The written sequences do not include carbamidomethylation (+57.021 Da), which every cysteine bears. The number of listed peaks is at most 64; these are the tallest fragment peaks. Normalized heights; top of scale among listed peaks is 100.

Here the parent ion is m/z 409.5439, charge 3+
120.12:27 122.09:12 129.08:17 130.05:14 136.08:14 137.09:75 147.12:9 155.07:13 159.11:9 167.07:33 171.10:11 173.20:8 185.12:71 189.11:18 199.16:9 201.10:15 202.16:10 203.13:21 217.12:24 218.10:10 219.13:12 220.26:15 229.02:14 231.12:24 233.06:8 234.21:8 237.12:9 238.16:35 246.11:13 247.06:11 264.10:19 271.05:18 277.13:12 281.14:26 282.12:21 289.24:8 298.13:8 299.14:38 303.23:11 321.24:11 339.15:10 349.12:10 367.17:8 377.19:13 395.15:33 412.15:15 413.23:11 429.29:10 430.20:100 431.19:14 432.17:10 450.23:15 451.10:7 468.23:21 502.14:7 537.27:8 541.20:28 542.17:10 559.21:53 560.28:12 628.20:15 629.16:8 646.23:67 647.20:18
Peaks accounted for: 185.12 [y1], 299.14 [y2], 430.20 [y3], 559.21 [y4], 646.23 [y5], 238.16 [b2], 339.15 [b3], 468.23 [b4], 167.07 [y1-H2O], 281.14 [y2-H2O], 412.15 [y3-H2O], 541.20 [y4-H2O], 450.23 [b4-H2O], 431.19 [y3 13C], 560.28 [y4 13C], 647.20 [y5 13C]
Candidate: TK(+8)TEISEMNR(+10)
Confidence: 99%
Molecular formula: C36[13C]12H85N9[15N]6O19S | Calculated monoisotopic mass: 1225.6092 Da | Share of listed intensity explained: 45% | Protein match: Keratin, type II cytoskeletal 8 (KRT8, P05787) | Position in protein: 303-312

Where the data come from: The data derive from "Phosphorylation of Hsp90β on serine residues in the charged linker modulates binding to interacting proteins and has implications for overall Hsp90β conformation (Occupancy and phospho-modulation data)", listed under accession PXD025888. The sample material stems from Homo sapiens. Data acquired on Orbitrap Fusion. Fragment masses are of low resolution, good to about 0.5 m/z.